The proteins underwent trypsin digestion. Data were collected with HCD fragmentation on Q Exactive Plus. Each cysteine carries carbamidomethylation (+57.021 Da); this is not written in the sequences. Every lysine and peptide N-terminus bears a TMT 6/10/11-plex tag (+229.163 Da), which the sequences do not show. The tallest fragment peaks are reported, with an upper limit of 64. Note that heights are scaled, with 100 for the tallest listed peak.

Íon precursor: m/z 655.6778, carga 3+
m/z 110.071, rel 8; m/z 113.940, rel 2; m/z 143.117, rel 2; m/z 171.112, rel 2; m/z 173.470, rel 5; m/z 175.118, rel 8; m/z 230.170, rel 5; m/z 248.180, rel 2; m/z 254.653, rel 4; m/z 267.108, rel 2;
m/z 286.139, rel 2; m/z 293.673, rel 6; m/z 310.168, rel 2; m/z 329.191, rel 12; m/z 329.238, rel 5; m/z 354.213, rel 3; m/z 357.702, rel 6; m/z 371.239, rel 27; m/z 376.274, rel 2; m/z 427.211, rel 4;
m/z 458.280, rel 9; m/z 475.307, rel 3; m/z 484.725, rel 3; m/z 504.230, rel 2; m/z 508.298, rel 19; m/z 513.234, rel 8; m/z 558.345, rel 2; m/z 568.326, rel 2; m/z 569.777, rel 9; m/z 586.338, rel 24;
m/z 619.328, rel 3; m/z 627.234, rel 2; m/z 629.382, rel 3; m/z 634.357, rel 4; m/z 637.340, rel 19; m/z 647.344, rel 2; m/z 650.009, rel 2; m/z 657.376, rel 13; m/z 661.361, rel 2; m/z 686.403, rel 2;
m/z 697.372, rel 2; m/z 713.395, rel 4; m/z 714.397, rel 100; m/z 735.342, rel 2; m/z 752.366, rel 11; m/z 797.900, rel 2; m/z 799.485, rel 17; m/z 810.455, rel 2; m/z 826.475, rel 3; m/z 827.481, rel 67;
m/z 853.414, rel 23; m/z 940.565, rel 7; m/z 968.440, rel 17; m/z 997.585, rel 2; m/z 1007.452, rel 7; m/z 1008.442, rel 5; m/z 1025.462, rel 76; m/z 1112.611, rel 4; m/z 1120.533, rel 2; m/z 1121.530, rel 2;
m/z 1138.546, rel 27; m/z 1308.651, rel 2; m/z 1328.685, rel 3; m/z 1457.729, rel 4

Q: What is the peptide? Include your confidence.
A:
* VEQAGLLGDTDEHPVR (99%)

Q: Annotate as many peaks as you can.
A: b5 = 714.397, y9 = 1025.462, b6 = 827.481, y10 = 1138.546, y3 = 371.239, b3 = 586.338, y7 = 853.414, y4 = 508.298, y5 = 637.340, a6 = 799.485, y8 = 968.440, b4 = 657.376, y6 = 752.366, b2 = 458.280, y10^2 = 569.777, y1 = 175.118, y9^2 = 513.234, H immonium = 110.071, y9-H2O = 1007.452, b7 = 940.565, b1 = 329.238, y9-NH3 = 1008.442, intact tag = 230.170, y7^2 = 427.211, b9 = 1112.611, b12 = 1457.729, y4^2 = 254.653, y8^2 = 484.725, y5-H2O = 619.328, b11 = 1328.685, y3-NH3 = 354.213, a4 = 629.382, a5 = 686.403, int LGD = 286.139, b8 = 997.585, int EH = 267.108, int GL-CO = 143.117, y12 = 1308.651, prec-NH3^3 = 650.009, y10-NH3 = 1121.530, b13^2 = 797.900, b3-H2O = 568.326, b6-NH3 = 810.455, b5-NH3 = 697.372, y5-H2O^2 = 310.168, y9-H2O^2 = 504.230, a3 = 558.345, y10-H2O = 1120.533, int GL = 171.112, y6-NH3 = 735.342

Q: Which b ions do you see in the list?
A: b1, b2, b3, b4, b5, b6, b7, b8, b9, b11, b12 and b13.

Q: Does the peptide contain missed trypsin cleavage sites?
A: Zero missed sites.

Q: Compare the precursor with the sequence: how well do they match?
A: The calculated m/z comes out at 655.6795, for an error of -2.6 ppm.